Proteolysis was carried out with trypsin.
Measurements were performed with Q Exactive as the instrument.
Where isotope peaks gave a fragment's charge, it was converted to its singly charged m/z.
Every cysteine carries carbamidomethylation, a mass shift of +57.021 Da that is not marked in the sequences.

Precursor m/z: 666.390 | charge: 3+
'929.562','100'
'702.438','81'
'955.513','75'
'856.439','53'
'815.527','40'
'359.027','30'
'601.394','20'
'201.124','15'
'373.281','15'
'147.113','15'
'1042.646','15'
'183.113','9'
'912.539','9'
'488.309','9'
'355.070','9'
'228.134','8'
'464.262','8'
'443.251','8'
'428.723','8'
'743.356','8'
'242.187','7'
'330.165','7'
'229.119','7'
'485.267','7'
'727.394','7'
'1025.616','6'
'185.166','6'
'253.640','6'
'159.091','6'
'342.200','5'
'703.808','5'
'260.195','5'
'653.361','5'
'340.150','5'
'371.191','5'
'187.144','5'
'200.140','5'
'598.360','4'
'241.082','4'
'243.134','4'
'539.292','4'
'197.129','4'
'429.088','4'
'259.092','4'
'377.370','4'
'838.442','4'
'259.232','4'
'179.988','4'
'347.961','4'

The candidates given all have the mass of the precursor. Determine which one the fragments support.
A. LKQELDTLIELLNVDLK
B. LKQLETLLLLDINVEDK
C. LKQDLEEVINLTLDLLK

LKQDLEEVINLTLDLLK, labeled C. Count of matched b and y ions: 4 for A, 2 for B and 17 for C.

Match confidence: almost certain, 99%
What each peak is:
147.113: y1
187.144: y3++
200.140: IN-CO internal
201.124: DL-CO internal
228.134: IN internal
229.119: DL internal
241.082: EE-H2O internal
242.187: b2
243.134: LE internal
259.092: EE internal
260.195: y2
330.165: TLD internal
342.200: EVI internal
373.281: y3
428.723: b7++
443.251: LTLD internal
485.267: b4
488.309: y4
598.360: b5
601.394: y5
702.438: y6
727.394: b6
815.527: y7
838.442: b7-H2O
856.439: b7
912.539: y8-NH3
929.562: y8
955.513: b8
1025.616: y9-NH3
1042.646: y9